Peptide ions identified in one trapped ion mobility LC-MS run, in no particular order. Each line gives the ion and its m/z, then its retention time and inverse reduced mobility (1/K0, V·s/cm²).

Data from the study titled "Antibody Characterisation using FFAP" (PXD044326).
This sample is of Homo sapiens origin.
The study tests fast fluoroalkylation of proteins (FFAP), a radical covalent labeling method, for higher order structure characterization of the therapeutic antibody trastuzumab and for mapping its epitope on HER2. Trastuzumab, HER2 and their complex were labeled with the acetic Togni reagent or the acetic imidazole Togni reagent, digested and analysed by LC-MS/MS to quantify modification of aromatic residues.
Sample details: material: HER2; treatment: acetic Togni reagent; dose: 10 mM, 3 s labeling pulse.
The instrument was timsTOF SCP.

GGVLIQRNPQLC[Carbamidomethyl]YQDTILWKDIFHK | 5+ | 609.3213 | 42.4 min | 0.839
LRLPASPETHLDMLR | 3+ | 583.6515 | 33.6 min | 0.870
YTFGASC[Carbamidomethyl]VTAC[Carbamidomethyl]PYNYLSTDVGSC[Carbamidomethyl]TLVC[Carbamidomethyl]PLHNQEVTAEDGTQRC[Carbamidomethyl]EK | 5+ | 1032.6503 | 40.1 min | 1.148
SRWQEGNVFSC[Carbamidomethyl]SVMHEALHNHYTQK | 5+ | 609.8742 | 31.9 min | 0.666